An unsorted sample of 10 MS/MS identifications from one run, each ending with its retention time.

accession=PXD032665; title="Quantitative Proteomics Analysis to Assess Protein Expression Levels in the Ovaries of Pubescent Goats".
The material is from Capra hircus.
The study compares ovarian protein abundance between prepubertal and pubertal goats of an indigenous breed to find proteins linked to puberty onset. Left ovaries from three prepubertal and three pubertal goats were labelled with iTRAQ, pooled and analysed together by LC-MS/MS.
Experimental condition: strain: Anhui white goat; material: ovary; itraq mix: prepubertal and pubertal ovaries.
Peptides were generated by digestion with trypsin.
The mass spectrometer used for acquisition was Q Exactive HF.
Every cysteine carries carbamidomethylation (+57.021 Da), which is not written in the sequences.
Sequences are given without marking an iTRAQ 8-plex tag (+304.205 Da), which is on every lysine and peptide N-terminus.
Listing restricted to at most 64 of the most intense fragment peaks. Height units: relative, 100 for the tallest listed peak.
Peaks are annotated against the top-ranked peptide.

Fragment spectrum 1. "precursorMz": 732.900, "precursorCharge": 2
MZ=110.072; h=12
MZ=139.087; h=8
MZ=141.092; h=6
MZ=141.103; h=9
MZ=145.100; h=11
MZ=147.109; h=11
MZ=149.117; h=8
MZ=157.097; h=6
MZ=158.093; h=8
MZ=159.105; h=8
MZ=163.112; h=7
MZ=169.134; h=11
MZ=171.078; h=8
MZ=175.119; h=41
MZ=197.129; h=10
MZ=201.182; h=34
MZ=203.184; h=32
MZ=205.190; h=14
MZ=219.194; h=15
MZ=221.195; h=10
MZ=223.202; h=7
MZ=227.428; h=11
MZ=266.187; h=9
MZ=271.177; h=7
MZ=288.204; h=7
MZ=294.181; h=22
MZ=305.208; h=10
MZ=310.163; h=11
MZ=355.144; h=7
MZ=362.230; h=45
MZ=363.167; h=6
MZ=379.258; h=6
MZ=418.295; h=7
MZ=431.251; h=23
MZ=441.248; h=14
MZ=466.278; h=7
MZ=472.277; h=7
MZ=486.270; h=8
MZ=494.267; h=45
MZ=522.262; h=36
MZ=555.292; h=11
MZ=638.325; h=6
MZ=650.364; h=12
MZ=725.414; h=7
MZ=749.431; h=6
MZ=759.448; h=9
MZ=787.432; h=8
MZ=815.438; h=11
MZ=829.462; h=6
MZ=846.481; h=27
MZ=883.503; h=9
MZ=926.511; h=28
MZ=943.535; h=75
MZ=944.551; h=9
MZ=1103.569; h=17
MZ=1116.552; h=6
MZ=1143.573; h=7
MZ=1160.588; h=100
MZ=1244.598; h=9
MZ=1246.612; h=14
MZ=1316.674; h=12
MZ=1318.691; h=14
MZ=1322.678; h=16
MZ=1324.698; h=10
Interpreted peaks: y(1) +R at 175.119, y(2) +L at 288.204, y(5) +FNT at 650.364, y(6) +V at 749.431, y(7) +P at 846.481, y(8) +P at 943.535, y(8)(2+) at 472.277, y(9) +C at 1103.569, b(1) +G at 362.230, b(2) +C at 522.262, b(5) +PPV at 815.438, y(1)-17 at 158.093, y(2)-17 at 271.177, y(4)-17 at 486.270, y(7)-17 at 829.462, y(8)-17 at 926.511, a(2) at 494.267, int. PV-28 at 169.134, int. PV at 197.129, int. PPV at 294.181, int. CPP at 355.144, int. FNT at 363.167, int. PPVF at 441.248, int. PPVFN at 555.292
Best match: GCPPVFNTLR [confident]
Elution time: 39.2 minutes

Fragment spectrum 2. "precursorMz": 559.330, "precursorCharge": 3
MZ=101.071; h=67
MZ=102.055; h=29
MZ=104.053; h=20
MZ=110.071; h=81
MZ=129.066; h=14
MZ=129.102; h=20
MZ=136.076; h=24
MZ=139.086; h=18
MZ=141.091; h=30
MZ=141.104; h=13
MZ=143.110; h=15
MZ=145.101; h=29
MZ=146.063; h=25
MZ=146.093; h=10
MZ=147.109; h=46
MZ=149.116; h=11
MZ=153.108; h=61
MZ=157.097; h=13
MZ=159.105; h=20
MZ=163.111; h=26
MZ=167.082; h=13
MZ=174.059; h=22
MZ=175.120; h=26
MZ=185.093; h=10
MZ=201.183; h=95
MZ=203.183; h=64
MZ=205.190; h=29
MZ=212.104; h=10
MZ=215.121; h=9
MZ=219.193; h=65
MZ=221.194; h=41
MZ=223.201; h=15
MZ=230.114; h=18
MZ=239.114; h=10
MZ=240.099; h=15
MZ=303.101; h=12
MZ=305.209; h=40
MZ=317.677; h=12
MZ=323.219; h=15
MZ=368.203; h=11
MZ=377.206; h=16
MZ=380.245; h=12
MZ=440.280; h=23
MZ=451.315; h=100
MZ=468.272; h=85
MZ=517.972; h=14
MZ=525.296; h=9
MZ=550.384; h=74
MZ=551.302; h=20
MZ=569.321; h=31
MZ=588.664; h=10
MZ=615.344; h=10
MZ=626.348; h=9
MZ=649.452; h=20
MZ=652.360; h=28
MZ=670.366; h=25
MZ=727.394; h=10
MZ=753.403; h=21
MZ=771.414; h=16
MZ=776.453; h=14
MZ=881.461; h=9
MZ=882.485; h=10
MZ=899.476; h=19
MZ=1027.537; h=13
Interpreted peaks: y(1) +K at 451.315, y(2) +V at 550.384, y(3) +V at 649.452, b(1) +Y at 468.272, b(2) +T at 569.321, b(3) +T at 670.366, b(4) +T at 771.414, b(5) +Q at 899.476, b(6) +Q at 1027.537, b(2)-18 at 551.302, b(3)-18 at 652.360, b(4)-18 at 753.403, b(5)-18 at 881.461, a(1) at 440.280, imm. Q at 101.071, imm. Y at 136.076, whole tag at 305.209
Best match: YTTTQQVVK [confident]
Elution time: 29.9 minutes

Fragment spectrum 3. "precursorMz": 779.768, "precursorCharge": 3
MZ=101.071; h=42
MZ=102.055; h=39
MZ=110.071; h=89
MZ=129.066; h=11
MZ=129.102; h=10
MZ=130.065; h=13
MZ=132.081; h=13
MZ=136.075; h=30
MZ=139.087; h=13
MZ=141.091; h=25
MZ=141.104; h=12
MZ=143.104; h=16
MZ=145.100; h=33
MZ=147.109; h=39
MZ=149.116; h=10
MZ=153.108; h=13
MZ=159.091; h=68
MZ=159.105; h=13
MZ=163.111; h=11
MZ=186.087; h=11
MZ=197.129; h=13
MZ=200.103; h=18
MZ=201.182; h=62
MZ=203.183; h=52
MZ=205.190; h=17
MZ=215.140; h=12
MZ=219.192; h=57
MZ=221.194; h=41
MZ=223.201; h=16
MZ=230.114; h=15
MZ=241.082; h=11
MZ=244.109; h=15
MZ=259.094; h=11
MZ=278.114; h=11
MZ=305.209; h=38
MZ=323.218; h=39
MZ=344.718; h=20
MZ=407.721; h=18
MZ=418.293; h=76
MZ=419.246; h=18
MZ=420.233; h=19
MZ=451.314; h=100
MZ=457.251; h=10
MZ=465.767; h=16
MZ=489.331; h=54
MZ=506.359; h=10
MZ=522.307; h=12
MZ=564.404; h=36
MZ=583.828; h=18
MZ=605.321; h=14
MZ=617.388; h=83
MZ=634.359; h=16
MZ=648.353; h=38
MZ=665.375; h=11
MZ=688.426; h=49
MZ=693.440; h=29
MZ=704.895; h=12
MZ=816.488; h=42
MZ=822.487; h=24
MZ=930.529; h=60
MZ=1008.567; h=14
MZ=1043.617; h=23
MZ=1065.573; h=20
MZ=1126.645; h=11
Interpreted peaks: y(1) +K at 451.314, y(2) +I at 564.404, y(3) +E at 693.440, y(4) +E at 822.487, y(5) +W at 1008.567, y(6) +G at 1065.573, b(1) +L at 418.293, b(2) +A at 489.331, b(3) +Q at 617.388, b(4) +A at 688.426, b(5) +Q at 816.488, b(6) +N at 930.529, b(7) +L at 1043.617, b(8)-18 at 1126.645, imm. Q at 101.071, imm. E at 102.055, imm. W at 159.091, whole tag at 305.209
Best match: LAQAQNLTQGWEEIK [confident]
Elution time: 50.7 minutes

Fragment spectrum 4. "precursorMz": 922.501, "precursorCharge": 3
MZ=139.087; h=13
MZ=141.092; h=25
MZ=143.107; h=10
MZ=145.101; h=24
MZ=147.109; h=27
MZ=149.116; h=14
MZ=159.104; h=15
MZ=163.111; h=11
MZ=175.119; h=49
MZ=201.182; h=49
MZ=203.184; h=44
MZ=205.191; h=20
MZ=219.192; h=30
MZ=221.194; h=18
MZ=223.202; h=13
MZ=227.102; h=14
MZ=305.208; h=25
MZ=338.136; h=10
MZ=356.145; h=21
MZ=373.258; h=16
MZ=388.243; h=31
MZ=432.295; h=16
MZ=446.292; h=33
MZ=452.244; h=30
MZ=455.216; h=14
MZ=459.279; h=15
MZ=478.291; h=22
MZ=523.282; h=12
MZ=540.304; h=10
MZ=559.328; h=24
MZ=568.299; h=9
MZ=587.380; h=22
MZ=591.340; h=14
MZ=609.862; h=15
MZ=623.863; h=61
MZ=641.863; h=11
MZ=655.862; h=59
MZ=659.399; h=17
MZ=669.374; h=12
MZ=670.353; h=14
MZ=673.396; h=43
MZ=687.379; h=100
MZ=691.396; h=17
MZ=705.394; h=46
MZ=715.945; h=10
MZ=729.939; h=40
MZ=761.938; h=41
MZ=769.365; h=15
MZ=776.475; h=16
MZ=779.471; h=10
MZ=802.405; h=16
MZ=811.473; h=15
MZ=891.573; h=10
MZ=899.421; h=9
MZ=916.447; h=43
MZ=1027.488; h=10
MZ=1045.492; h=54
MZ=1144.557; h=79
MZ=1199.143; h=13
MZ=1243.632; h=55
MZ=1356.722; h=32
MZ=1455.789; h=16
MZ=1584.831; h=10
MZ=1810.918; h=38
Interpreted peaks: y(1) +R at 175.119, y(3) +VV at 373.258, y(5) +GE at 559.328, y(6) +Q at 687.379, y(7) +D at 802.405, y(8) +N at 916.447, y(9) +E at 1045.492, y(10) +V at 1144.557, y(11) +V at 1243.632, y(12) +L at 1356.722, y(13) +V at 1455.789, y(14) +E at 1584.831, y(16) +PE at 1810.918, b(1) +M(ox) at 452.244, b(2) +A at 523.282, b(3)(2+) +K at 478.291, b(5)(2+) +PE at 591.340, b(6)(2+) +E at 655.862, b(7)(2+) +V at 705.394, b(8)(2+) +L at 761.938, b(9)(2+) +V at 811.473, y(6)-18 at 669.374, y(6)-17 at 670.353, y(8)-17 at 899.421, y(9)-18 at 1027.488, int. PE at 227.102, int. PEE-18 at 338.136, int. PEE at 356.145, int. PEEV at 455.216, int. PEEVL at 568.299, int. KPE at 659.399
Best match: M(ox)AKPEEVLVVENDQGEVVR [confident]
Elution time: 38.7 minutes

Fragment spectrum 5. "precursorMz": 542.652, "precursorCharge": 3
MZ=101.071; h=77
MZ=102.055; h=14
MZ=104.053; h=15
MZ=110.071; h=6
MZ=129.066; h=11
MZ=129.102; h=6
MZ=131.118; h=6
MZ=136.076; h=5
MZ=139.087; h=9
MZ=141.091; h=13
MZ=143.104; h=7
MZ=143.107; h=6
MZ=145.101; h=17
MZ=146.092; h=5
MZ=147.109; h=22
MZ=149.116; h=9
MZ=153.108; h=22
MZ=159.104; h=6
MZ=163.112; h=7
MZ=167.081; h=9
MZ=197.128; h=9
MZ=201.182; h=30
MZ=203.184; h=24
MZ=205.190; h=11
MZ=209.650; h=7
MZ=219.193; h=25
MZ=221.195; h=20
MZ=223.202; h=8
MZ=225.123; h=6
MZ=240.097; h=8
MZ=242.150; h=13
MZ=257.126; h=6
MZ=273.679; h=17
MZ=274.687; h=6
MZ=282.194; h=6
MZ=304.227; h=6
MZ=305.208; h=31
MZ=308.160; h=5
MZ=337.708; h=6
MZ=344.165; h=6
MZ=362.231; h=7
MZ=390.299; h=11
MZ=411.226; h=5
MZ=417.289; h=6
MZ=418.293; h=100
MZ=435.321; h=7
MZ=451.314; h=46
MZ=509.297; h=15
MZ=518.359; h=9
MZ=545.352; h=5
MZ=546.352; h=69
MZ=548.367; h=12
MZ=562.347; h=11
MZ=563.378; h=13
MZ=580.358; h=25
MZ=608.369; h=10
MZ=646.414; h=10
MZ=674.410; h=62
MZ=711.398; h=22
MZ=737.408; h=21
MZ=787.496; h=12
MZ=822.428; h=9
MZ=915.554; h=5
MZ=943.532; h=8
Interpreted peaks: y(1) +K at 451.314, y(2) +E at 580.358, y(3) +M at 711.398, b(1) +L at 418.293, b(2) +Q at 546.352, b(3) +Q at 674.410, b(4) +L at 787.496, b(5) +Q at 915.554, y(2)-18 at 562.347, y(4)-17 at 822.428, y(4)-18(2+) at 411.226, a(1) at 390.299, a(2) at 518.359, a(3) at 646.414, int. QL at 242.150, int. QQ at 257.126, imm. Q at 101.071, imm. E at 102.055, imm. M at 104.053
Best match: LQQLQMEK [confident]
Elution time: 39.3 minutes

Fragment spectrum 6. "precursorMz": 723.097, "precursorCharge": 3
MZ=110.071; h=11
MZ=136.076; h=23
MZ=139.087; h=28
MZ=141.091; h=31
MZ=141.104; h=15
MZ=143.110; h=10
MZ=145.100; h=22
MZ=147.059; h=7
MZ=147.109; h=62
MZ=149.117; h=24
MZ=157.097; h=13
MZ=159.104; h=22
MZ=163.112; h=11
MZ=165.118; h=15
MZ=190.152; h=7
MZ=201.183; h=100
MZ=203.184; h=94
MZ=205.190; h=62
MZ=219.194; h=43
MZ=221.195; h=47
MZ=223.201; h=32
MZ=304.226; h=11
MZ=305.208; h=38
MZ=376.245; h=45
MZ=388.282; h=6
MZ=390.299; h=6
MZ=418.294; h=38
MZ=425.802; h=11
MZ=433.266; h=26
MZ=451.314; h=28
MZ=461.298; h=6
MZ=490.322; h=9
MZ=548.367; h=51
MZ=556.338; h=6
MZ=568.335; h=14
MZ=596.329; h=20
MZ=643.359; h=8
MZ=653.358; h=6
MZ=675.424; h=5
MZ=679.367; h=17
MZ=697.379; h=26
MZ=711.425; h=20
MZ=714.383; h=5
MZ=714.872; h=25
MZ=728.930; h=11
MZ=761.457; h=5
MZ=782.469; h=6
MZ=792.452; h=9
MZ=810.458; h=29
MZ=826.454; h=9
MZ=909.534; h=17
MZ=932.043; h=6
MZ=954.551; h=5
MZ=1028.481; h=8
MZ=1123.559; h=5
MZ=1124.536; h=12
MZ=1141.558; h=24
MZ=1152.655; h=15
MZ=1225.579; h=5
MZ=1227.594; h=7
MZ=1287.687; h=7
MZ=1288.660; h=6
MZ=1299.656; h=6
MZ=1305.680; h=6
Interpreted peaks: y(1) +K at 451.314, y(2) +P at 548.367, y(3) +Y at 711.425, y(4) +D at 826.454, b(1) +A at 376.245, b(2) +G at 433.266, b(3) +Y at 596.329, b(4) +T at 697.379, b(5) +L at 810.458, b(6) +V at 909.534, b(8)(2+) +KD at 728.930, b(4)-18 at 679.367, b(5)-18 at 792.452, a(3) at 568.335, a(5) at 782.469, imm. Y at 136.076, whole tag at 305.208
Best match: AGYTLVKDYPK [confident]
Elution time: 36.0 minutes

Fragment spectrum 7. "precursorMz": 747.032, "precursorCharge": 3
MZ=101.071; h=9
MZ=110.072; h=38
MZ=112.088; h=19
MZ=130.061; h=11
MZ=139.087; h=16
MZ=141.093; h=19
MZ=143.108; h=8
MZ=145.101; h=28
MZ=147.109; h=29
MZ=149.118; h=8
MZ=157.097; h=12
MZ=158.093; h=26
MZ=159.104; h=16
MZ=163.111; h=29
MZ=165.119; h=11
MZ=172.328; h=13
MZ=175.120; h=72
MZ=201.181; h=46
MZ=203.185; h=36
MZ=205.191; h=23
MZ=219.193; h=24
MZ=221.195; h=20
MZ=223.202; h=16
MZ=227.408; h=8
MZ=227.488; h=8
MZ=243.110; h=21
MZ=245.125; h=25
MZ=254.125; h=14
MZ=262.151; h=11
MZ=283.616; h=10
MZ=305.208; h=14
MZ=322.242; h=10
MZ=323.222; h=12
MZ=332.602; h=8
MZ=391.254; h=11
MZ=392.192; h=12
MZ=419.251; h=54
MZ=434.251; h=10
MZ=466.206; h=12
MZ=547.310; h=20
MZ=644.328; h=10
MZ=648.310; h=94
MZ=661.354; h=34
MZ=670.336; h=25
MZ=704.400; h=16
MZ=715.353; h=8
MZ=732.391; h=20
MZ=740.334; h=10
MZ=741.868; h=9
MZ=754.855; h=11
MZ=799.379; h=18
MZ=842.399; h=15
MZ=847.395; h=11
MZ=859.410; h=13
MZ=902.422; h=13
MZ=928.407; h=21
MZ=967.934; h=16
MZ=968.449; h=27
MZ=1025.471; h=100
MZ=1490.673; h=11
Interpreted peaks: y(1) +R at 175.120, y(2) +S at 262.151, y(5) +NFF at 670.336, y(6) +E at 799.379, y(7) +E at 928.407, y(8) +P at 1025.471, y(10)(2+) +NR at 648.310, b(1) +N at 419.251, b(2) +Q at 547.310, b(3) +N at 661.354, b(4) +A at 732.391, b(12)(2+) at 842.399, y(1)-17 at 158.093, y(2)-17 at 245.125, y(3)-17 at 392.192, y(12)-17 at 1490.673, y(15)-17(2+) at 902.422, b(3)-17 at 644.328, b(4)-17 at 715.353, a(1) at 391.254, a(4) at 704.400, int. QN at 243.110, imm. Q at 101.071, imm. R-17 at 112.088
Best match: NQNAPDNRPEENFFSR [confident]
Elution time: 32.2 minutes

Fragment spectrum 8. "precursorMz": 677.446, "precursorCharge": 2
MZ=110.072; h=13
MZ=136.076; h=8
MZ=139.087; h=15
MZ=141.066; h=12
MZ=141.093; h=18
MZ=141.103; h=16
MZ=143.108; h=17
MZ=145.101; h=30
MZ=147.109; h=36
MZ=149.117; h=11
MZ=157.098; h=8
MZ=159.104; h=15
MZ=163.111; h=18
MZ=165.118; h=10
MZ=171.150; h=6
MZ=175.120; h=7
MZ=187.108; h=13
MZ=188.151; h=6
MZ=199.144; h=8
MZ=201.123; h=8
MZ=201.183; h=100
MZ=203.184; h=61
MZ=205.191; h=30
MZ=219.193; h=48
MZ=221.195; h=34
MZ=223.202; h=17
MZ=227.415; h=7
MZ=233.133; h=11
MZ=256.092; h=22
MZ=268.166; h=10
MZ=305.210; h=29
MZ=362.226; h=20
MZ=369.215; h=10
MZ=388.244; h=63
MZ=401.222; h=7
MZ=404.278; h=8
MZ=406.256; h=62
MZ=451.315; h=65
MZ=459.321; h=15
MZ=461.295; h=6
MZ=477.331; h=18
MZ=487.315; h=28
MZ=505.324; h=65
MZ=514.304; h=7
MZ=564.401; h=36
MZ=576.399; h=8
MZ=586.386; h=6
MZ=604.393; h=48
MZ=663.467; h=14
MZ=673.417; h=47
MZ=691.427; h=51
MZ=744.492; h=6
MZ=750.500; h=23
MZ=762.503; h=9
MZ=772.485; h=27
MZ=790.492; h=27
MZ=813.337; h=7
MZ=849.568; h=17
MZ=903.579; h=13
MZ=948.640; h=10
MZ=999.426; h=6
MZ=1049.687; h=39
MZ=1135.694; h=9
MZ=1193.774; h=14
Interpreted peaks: y(1) +K at 451.315, y(2) +L at 564.401, y(3) +V at 663.467, y(4) +S at 750.500, y(5) +V at 849.568, y(6) +V at 948.640, b(1) +T at 406.256, b(2) +V at 505.324, b(3) +V at 604.393, b(4) +S at 691.427, b(5) +V at 790.492, b(6) +L at 903.579, b(2)-18 at 487.315, b(3)-18 at 586.386, b(4)-18 at 673.417, b(5)-18 at 772.485, a(2) at 477.331, a(3) at 576.399, a(5) at 762.503, whole tag at 305.210
Best match: TVVSVLK [confident]
Elution time: 39.0 minutes

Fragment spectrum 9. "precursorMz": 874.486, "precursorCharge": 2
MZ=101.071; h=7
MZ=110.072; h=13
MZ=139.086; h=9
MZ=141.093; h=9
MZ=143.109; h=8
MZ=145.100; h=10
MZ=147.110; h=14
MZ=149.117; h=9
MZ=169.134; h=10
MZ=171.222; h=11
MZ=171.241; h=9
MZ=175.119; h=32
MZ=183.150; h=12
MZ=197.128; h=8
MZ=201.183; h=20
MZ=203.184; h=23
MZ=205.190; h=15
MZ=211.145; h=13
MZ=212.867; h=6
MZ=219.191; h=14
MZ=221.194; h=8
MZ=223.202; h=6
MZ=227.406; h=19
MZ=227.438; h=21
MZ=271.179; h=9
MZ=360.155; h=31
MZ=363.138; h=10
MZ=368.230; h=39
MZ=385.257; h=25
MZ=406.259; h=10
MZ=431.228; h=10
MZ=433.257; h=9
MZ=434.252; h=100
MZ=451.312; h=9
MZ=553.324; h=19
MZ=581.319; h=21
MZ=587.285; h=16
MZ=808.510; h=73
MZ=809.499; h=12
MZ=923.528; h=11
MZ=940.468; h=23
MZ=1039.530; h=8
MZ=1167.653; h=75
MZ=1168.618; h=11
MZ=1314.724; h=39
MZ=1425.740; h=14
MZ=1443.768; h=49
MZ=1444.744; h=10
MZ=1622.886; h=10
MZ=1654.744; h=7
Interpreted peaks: y(1) +R at 175.119, y(3) +PL at 385.257, y(7) at 808.510, y(8) +D at 923.528, y(10) +PF at 1167.653, y(11) +F at 1314.724, b(1) +E at 434.252, b(2) +F at 581.319, b(5) +PFD at 940.468, b(6) +V at 1039.530, y(2)-17 at 271.179, y(3)-17 at 368.230, b(10)-17 at 1443.768, a(1) at 406.259, a(2) at 553.324, int. PV-28 at 169.134, int. PL-28 at 183.150, int. PV at 197.128, int. PL at 211.145, int. PFD at 360.155, int. PFDVQ at 587.285, imm. Q at 101.071
Best match: EFPFDVQPVPLR [confident]
Elution time: 54.3 minutes

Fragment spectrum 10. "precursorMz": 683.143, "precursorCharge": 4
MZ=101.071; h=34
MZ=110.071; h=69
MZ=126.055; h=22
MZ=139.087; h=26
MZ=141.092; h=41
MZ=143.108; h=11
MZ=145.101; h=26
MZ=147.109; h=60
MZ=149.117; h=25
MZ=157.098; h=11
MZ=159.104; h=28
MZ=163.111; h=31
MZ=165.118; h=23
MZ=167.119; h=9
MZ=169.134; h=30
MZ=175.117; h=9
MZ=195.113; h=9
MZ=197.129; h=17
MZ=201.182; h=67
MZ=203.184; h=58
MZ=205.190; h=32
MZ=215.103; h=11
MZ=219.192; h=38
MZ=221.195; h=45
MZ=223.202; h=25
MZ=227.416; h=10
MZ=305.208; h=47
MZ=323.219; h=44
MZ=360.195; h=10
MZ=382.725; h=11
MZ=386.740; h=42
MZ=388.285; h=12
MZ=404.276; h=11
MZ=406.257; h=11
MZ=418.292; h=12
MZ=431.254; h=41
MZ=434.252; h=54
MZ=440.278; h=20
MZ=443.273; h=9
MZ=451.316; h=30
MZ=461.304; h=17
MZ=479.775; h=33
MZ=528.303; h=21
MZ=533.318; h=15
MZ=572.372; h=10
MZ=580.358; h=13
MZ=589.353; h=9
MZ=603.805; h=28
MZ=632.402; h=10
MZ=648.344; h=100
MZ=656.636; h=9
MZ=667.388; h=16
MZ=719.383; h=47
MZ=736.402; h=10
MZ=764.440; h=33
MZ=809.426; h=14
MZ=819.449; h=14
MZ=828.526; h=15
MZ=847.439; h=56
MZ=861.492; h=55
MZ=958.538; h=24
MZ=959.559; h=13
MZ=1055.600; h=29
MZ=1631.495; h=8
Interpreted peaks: y(1) +K at 451.316, y(2) +E at 580.358, y(3) +S at 667.388, y(4) +P at 764.440, y(4)(2+) at 382.725, y(5) +P at 861.492, y(5)(2+) at 431.254, y(6) +P at 958.538, y(6)(2+) at 479.775, y(7) +P at 1055.600, y(7)(2+) at 528.303, b(1) +E at 434.252, b(2) +V at 533.318, b(3) +D at 648.344, b(4) +A at 719.383, b(5) +Q at 847.439, a(1) at 406.257, a(5) at 819.449, int. AQK at 632.402, imm. Q at 101.071, whole tag at 305.208
Best match: EVDAQPVAQKPPPPSEK [confident]
Elution time: 30.0 minutes